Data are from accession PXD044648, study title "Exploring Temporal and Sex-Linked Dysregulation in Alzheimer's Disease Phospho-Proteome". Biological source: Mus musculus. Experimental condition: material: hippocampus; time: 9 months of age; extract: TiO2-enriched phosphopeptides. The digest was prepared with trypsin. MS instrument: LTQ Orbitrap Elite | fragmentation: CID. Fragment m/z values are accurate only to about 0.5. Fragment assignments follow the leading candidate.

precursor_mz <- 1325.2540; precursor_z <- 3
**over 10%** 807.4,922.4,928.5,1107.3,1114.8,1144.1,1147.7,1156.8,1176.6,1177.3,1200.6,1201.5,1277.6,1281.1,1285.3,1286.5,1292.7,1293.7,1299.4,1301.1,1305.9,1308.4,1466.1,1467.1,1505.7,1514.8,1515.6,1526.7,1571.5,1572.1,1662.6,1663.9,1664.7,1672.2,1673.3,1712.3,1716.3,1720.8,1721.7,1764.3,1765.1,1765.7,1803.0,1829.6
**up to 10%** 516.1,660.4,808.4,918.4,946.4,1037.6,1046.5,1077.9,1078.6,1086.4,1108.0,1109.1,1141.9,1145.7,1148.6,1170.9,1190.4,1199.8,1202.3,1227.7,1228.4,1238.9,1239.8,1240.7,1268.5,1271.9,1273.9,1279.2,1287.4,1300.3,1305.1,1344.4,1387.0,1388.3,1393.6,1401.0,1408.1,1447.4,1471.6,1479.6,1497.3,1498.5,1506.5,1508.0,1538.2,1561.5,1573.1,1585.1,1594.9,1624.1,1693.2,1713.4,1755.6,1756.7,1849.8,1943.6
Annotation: 660.4 y6 | 807.4 y7 | 922.4 y8 | 1037.6 y9 | 1200.6 y10 | 1662.6 y14 | 1829.6 y15 | 1077.9 y18++ | 1285.3 y23++ | 1466.1 y26++ | 1514.8 y27++ | 1571.5 y28++ | 1672.2 y30++ | 1720.8 y31++ | 1764.3 y32++ | 1176.6 y32+++ | 946.4 b9 | 1190.4 b11 | 1277.6 b12 | 1663.9 b17 | 1156.8 b22++ | 1526.7 b28++ | 1505.7 y27-H2O++ | 928.5 b9-H2O | 1108.0 b22-H3PO4++ | 1281.1 b25-H3PO4++ | 1199.8 y20++ or b24-H3PO4++ | 1292.7 parent-H3PO4+++ | 808.4 y7 13C | 1201.5 y10 13C | 1664.7 b17 13C
Call: EFGISPSDIPFSQGGGSRPDLS[Phospho]PSYDYDDFSPSITR (confidence 0.70); else EFGISPSDIPFSQGGGSRPDLSPSY[Phospho]DYDDFSPSITR (confidence 0.15); else EFGISPSDIPFSQGGGS[Phospho]RPDLSPSYDYDDFSPSITR (confidence 0.05)
The site of the modification is ambiguous.
Measured neutral mass: 3972.740 Da